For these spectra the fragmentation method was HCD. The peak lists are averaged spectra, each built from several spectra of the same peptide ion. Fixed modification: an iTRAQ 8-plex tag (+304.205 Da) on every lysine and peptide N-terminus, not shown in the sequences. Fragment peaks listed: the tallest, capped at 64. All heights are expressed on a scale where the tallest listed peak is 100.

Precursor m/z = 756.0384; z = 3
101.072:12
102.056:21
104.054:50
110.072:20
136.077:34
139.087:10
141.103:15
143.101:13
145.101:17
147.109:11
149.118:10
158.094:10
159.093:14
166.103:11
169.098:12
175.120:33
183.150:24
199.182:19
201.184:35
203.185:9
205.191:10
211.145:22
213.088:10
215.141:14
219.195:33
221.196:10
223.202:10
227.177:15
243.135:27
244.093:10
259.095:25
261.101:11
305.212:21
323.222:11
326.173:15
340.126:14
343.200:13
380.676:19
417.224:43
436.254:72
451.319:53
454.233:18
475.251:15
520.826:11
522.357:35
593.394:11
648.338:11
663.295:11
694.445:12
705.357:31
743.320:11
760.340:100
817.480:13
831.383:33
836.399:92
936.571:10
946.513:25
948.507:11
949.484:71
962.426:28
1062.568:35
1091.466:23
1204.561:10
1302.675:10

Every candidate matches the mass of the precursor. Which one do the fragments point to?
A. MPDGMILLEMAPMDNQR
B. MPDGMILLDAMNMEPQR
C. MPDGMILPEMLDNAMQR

(A)
Tally of matched b and y ions: 15 for A, 9 for B and 8 for C.

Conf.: 99%
Assigned peaks:
760.340 y6
836.399 b5
436.254 b1
949.484 b6
104.054 immonium M
417.224 y3
1062.568 b7
831.383 y7
175.120 y1
705.357 b4
962.426 y8
243.135 internal LE
1091.466 y9
305.212 whole tag
102.056 immonium E
380.676 y6²⁺
199.182 internal IL-CO
227.177 internal IL
141.103 internal AP-CO
215.141 internal LE-CO
169.098 internal AP
101.072 immonium Q
743.320 y6-NH3
663.295 y5
648.338 b3
1204.561 y10
213.088 internal PD
158.094 y1-NH3